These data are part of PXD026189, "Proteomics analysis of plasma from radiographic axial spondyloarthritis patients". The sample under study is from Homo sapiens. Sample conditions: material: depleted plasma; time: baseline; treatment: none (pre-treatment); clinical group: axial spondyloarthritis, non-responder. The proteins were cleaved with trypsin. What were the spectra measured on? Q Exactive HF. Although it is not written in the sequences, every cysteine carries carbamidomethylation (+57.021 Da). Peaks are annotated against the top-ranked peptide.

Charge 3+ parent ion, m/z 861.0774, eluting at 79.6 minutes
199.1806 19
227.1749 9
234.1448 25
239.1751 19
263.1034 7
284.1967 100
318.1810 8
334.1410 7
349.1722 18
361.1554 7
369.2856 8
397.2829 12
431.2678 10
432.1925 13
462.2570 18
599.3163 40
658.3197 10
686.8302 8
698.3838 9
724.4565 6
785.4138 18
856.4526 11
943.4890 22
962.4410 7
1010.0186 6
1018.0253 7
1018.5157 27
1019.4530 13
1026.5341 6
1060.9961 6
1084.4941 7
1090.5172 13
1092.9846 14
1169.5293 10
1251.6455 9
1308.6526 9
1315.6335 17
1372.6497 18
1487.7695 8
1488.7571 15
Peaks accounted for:
234.1448: y2 +SK
349.1722: y3 +D
462.2570: y4 +L
599.3163: y5 +H
698.3838: y6 +V
785.4138: y7 +S
856.4526: y8 +A
943.4890: y9 +S
1090.5172: y10 +M(ox)
1315.6335: y12 +PQ
658.3197: y12^2
1372.6497: y13 +G
686.8302: y13^2
1019.4530: y19^2
1092.9846: y20^2 +F
284.1967: b3 +GLL
397.2829: b4 +I
1308.6526: y13-CH4SO
369.2856: a4
199.1806: int LL-CO
227.1749: int LL
263.1034: int FD
334.1410: int FDA
First choice: GLLIFDASSSW(diox)GPQM(ox)SASVHLDSK (80%); or anything else (20%)